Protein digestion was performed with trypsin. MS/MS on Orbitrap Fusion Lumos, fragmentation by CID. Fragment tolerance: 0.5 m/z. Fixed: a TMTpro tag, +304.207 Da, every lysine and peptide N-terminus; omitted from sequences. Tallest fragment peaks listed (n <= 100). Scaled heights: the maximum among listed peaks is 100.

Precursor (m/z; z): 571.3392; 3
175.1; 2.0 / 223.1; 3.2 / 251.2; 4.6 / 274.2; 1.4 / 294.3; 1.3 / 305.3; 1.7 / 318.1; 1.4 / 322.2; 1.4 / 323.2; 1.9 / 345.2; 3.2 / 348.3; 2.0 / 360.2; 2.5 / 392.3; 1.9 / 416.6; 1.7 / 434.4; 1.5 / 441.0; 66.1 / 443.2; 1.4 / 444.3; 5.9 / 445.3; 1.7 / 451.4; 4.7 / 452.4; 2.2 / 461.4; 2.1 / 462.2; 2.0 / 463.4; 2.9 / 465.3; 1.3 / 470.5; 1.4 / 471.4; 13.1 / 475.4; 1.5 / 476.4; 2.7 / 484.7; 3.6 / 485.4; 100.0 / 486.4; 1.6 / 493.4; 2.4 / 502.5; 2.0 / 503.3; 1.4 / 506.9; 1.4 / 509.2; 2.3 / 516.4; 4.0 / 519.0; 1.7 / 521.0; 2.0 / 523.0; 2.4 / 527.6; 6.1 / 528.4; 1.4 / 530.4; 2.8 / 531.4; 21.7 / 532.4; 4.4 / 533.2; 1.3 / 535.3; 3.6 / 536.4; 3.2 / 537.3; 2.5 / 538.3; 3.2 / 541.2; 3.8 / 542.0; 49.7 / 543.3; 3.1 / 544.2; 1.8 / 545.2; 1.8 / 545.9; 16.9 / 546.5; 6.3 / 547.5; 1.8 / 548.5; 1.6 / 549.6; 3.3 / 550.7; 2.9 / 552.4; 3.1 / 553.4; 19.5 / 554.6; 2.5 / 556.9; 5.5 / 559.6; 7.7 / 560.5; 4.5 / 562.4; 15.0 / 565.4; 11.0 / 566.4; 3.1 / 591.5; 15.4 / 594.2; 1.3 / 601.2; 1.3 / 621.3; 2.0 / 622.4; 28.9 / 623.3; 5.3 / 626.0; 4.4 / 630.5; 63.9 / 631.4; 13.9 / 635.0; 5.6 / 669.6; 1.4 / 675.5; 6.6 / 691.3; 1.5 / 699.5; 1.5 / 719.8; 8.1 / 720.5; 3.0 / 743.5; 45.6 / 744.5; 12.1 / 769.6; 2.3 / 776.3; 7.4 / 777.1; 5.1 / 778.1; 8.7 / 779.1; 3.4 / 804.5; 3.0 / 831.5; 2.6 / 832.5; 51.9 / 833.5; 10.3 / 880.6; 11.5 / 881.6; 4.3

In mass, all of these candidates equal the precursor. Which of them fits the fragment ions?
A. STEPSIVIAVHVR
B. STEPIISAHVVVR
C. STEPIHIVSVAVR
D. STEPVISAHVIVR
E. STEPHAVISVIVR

C, sequence STEPIHIVSVAVR. Matches (b and y ions) = 8 for A, 13 for B, 21 for C, 10 for D and 9 for E.

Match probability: 99%
Assignments:
y3: 345.2
y8++: 441.0
y4: 444.3
y4 isotope: 445.3
b6++: 485.4
b2: 493.4
y5: 531.4
y5 isotope: 532.4
b7++: 542.0
y10++: 545.9
prec-H2O+++: 565.4
b8++: 591.5
b3: 622.4
b3 isotope: 623.3
y6: 630.5
y6 isotope: 631.4
b9++: 635.0
b11++: 719.8
y7: 743.5
y7 isotope: 744.5
b12++: 769.6
b5: 832.5
b5 isotope: 833.5
y8: 880.6
y8 isotope: 881.6